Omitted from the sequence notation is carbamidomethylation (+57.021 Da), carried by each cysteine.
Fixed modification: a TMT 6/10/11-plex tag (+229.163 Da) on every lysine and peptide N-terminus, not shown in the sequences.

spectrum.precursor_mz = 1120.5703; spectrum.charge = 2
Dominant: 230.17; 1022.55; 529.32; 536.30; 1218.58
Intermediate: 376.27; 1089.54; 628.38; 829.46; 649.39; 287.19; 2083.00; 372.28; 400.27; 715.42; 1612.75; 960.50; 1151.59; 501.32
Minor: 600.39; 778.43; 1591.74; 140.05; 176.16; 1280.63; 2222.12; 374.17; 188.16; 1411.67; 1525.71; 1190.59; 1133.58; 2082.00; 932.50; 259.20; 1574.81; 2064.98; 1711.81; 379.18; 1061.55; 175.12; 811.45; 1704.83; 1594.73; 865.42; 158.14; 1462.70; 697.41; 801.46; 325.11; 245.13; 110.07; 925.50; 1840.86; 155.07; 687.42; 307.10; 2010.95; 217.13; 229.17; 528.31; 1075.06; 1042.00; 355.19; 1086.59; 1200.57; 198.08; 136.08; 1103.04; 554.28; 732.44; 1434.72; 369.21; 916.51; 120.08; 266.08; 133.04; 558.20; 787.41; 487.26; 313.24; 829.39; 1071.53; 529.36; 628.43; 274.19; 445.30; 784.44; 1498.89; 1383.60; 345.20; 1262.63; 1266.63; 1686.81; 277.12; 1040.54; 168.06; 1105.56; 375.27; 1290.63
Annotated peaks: 120.08 -> Imm-F | 133.04 -> Imm-C(cam) | 217.13 -> int PF-CO | 230.17 -> tag ion | 245.13 -> int PF | 259.20 -> a1+ | 277.12 -> int FE | 287.19 -> b1+ | 372.28 -> a2+ | 374.17 -> int EPF | 376.27 -> y1+ | 400.27 -> b2+ | 487.26 -> int PFEI | 501.32 -> a3+ | 529.32 -> b3+ | 536.30 -> y2+ | 600.39 -> a4+ | 628.38 -> b4+ | 649.39 -> y3+ | 687.42 -> a5+ | 697.41 -> b5-H2O+ | 715.42 -> b5+ | 778.43 -> y4+ | 801.46 -> a6+ | 811.45 -> b6-H2O+ | 829.46 -> b6+ | 925.50 -> y5+ | 932.50 -> a7+ | 960.50 -> b7+ | 1022.55 -> y6+ | 1061.55 -> a8+ | 1071.53 -> b8-H2O+ | 1089.54 -> b8+ | 1133.58 -> y7-H2O+ | 1151.59 -> y7+ | 1190.59 -> a9+ | 1200.57 -> b9-H2O+ | 1218.58 -> b9+ | 1262.63 -> y8-H2O+ | 1280.63 -> y8+ | 1411.67 -> y9+ | 1462.70 -> b11+ | 1525.71 -> y10+ | 1591.74 -> b12+ | 1594.73 -> y11-H2O+ | 1612.75 -> y11+ | 1686.81 -> b13-H2O+ | 1704.83 -> b13+ | 1711.81 -> y12+ | 1840.86 -> y13+
Leading candidate: GIEVSNMEEPFEICK
Assignment confidence: near certain, 99%
Matched intensity: 80%
Cleavages seen: 14 of 14
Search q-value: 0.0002
Measured neutral mass: 2239.126 Da
Residues whose order the peaks leave open: none

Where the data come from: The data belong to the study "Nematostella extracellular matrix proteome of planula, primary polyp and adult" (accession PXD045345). Sample: Nematostella vectensis. Experimental condition: material: decellularized mesoglea (extracellular matrix). The digesting enzyme was trypsin. Which instrument? Q Exactive.